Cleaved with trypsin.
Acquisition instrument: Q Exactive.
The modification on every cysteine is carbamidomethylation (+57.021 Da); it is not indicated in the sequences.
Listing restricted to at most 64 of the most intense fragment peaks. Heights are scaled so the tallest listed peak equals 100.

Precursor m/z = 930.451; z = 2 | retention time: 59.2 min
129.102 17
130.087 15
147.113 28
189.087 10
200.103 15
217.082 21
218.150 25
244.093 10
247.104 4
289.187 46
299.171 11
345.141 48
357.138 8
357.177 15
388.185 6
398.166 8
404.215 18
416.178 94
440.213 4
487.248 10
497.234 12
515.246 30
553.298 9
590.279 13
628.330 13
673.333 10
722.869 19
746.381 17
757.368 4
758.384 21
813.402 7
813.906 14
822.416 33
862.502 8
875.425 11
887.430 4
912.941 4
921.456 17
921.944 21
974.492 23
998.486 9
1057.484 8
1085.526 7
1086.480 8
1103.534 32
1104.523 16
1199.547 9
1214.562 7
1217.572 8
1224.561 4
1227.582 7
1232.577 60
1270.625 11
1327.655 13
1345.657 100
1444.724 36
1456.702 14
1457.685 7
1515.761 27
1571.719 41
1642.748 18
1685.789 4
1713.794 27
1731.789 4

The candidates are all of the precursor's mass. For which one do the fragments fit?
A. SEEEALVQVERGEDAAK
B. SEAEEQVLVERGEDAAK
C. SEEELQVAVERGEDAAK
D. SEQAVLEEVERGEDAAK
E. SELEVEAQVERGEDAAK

Candidate D. The number of matched b and y ions is 16 for A, 16 for B, 16 for C, 29 for D and 16 for E.

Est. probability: 99%
Ion assignments: 147.113 = y1, 218.150 = y2, 289.187 = y3, 404.215 = y4, 590.279 = y6, 746.381 = y7, 875.425 = y8, 974.492 = y9, 1103.534 = y10, 1232.577 = y11, 1345.657 = y12, 673.333 = y12++, 1444.724 = y13, 722.869 = y13++, 1515.761 = y14, 758.384 = y14++, 822.416 = y15++, 217.082 = b2, 345.141 = b3, 416.178 = b4, 515.246 = b5, 628.330 = b6, 757.368 = b7, 1270.625 = b11, 1327.655 = b12, 1456.702 = b13, 1571.719 = b14, 1642.748 = b15, 1713.794 = b16, 129.102 = y1-H2O, 130.087 = y1-NH3, 1085.526 = y10-H2O, 1214.562 = y11-H2O, 813.402 = y15-H2O++, 813.906 = y15-NH3++, 398.166 = b4-H2O, 497.234 = b5-H2O, 189.087 = a2, 388.185 = a4, 487.248 = a5, 1685.789 = a16, 921.456 = prec-H2O++, 921.944 = prec-NH3++, 200.103 = int(QA), 299.171 = int(QAV)